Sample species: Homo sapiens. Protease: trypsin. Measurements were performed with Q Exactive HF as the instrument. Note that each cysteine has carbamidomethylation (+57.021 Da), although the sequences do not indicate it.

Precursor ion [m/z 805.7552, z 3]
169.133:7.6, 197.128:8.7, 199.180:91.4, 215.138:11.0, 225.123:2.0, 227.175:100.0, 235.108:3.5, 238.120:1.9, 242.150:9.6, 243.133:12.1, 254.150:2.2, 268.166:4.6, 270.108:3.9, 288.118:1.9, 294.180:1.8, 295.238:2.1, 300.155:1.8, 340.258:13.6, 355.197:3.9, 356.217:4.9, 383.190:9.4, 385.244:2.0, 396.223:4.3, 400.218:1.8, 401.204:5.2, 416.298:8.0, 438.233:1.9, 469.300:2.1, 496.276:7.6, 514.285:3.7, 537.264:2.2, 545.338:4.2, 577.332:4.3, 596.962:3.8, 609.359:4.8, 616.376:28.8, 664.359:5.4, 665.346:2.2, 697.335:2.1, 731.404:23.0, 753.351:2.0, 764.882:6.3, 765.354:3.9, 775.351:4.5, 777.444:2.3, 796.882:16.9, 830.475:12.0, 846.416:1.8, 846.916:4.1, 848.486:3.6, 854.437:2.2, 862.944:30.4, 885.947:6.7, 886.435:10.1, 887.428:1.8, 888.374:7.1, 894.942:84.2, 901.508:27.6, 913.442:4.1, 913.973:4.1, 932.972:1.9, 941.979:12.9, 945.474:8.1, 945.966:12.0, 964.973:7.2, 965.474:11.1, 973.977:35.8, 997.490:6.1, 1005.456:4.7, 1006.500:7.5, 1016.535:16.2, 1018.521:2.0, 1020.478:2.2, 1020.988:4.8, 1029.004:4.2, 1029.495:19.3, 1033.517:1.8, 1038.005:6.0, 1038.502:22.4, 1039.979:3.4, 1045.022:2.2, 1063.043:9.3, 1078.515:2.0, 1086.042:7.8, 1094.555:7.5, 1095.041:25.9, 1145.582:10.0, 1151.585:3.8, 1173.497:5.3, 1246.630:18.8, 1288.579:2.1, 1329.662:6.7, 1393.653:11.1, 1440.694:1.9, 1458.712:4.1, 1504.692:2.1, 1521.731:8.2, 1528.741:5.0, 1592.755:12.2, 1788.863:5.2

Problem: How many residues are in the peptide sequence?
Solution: Residue count: 22.

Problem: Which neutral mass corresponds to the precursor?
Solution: Neutral mass = 3 × (m/z − 1.00728) = 2414.244 Da.

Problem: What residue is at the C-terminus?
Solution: That is lysine (K).

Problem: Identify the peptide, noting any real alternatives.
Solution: ILLQ[Deamidated]GTPVAQM[Oxidation]TEDAVDAERLK
Confidence: very strong

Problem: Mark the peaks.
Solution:
416.30,y3+
545.34,y4+
616.38,y5+
731.40,y6+
830.48,y7+
901.51,y8+
1016.54,y9+
1145.58,y10+
1246.63,y11+
1393.65,y12+
697.34,y12++
1521.73,y13+
1592.76,y14+
796.88,y14++
846.42,y15++
1788.86,y16+
894.94,y16++
945.47,y17++
973.98,y18++
1038.50,y19++
1095.04,y20++
1151.59,y21++
227.18,b2+
340.26,b3+
469.30,b4+
1329.66,y12-CH4SO+
1504.69,y13-NH3+
764.88,y14-CH4SO++
862.94,y16-CH4SO++
885.95,y16-H2O++
886.44,y16-NH3++
941.98,y18-CH4SO++
964.97,y18-H2O++
965.47,y18-NH3++
1006.50,y19-CH4SO++
1029.50,y19-H2O++
1063.04,y20-CH4SO++
1086.04,y20-H2O++
609.36,b6-H2O+
199.18,a2+
169.13,internal-PV-CO
197.13,internal-PV
215.14,internal-LQ[Deamidated]-CO
243.13,internal-LQ[Deamidated]
268.17,internal-PVA
270.11,internal-Q[Deamidated]GT-H2O
288.12,internal-Q[Deamidated]GT
300.16,internal-LQ[Deamidated]G
355.20,internal-GTPV
356.22,internal-LLQ[Deamidated]
396.22,internal-PVAQ
401.20,internal-LQ[Deamidated]GT